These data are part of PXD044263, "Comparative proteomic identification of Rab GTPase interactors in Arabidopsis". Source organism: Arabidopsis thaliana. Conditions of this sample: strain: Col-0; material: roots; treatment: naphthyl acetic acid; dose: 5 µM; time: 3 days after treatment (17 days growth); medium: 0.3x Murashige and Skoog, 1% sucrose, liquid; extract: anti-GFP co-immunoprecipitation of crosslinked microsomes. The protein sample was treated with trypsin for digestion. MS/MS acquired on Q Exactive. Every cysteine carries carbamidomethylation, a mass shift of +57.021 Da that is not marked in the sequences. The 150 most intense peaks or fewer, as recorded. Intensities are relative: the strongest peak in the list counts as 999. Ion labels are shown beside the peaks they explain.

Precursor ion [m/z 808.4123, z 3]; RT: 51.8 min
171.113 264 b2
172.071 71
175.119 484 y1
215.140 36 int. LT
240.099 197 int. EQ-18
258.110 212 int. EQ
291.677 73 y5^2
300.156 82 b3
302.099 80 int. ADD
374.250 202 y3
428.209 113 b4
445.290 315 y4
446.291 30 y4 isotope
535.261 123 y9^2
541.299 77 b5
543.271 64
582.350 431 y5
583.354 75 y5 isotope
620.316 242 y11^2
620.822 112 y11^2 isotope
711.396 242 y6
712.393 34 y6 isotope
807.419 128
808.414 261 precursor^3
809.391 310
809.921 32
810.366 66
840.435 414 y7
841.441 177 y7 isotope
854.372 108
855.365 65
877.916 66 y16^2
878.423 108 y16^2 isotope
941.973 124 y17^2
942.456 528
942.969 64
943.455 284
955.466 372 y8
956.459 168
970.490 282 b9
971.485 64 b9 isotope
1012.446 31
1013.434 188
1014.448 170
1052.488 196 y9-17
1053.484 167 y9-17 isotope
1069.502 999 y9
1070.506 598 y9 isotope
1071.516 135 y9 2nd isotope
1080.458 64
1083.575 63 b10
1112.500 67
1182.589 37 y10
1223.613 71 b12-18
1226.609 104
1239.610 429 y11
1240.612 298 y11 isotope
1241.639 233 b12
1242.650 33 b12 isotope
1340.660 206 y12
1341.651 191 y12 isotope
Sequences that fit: {"GLEQLKADDLTGINDEEHAAKR": "99%"}
Modifications: none; Elemental formula: C101H167N31O38; Bonds covered: 17 of 21; Precursor neutral mass: 2422.215 Da; Residues the ladder does not order: G1-L2, A7-D9, A20-K21